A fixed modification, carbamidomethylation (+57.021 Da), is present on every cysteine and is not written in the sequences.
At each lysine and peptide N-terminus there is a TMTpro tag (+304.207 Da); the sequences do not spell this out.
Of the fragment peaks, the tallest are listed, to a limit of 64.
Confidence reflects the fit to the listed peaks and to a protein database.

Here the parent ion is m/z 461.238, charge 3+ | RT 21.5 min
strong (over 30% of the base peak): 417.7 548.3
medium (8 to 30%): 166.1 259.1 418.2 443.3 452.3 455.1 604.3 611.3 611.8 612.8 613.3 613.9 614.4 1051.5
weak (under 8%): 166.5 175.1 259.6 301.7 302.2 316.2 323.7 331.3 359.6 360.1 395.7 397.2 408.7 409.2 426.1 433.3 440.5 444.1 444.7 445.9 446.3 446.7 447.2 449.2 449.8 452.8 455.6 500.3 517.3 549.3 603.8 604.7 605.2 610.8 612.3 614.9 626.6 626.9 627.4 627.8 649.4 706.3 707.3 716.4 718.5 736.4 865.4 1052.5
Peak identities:
166.1 → y2^2
175.1 → y1
259.1 → y4^2
331.3 → y2
417.7 → y7^2
443.3 → y3-NH3
517.3 → y4
548.3 → b2
549.3 → b2 isotope
604.3 → b8^2
649.4 → b3
736.4 → b4
865.4 → b5
1051.5 → b7
1052.5 → b7 isotope
Best candidate: QDTSEGERR
Confidence: confident
PTMs: only the fixed ones
Bond coverage: 6 of 8
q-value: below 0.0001
Protein match: 10 kDa chaperonin (KY5_3033c, A0A291Q8K8)
Species: Streptomyces formicae
Order not shown by the fragments: Q1-D2, G6-E7

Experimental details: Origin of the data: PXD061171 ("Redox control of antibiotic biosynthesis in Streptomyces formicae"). Biological source: Streptomyces formicae. Sample conditions: material: whole-cell biomass; medium: SFM agar; time: 5 days growth. Proteolysis: trypsin. How were the spectra acquired? On Orbitrap Eclipse, using CID. MS2 resolution: low (0.5 m/z tolerance).